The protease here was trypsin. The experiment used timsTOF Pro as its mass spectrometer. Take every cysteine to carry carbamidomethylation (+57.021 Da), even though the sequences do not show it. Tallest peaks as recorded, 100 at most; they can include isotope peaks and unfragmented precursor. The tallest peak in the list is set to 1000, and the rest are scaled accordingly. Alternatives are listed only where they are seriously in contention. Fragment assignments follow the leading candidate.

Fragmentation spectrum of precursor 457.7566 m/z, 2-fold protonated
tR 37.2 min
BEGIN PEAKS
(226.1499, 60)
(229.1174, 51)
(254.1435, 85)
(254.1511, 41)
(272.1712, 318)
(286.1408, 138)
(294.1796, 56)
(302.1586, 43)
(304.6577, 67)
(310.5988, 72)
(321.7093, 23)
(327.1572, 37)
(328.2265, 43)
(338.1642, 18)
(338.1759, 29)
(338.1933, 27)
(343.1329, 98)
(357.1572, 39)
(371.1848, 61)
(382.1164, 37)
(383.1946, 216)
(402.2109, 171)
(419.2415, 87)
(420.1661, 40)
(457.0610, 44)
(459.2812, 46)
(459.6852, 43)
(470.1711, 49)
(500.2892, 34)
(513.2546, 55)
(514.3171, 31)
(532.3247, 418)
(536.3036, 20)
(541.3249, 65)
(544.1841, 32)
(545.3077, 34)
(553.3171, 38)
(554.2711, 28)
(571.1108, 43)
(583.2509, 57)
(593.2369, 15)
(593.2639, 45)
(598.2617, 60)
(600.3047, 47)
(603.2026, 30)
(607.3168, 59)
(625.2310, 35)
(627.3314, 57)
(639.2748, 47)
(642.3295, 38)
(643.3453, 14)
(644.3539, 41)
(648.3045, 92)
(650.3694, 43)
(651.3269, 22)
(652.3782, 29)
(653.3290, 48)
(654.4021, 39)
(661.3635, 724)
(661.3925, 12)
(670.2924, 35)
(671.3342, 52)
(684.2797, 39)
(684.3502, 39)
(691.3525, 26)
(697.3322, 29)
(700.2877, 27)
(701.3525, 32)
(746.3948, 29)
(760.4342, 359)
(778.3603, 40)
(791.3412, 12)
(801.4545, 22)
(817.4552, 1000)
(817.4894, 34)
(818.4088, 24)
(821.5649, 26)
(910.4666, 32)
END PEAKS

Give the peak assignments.
272.1712 = y2 | 419.2415 = y3 | 532.3247 = y4 | 661.3635 = y5 | 760.4342 = y6 | 817.4552 = y7 | 254.1511 = b3 | 383.1946 = b4 | 643.3453 = b6 | 402.2109 = y3-NH3 | 514.3171 = y4-H2O | 229.1174 = int(VE) | 286.1408 = int(GVE)

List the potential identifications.
  PGVEIFPR: 99%

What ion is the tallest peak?
m/z 817.4552 is labelled y7, which refers to the last 7 residues (GVEIFPR), charge 1+.

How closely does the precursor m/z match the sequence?
The theoretical value, m/z 457.7584, yields a relative error of -3.8 ppm.

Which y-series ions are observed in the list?
y2, y3, y4, y5, y6 and y7.

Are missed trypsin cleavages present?
Count: 0.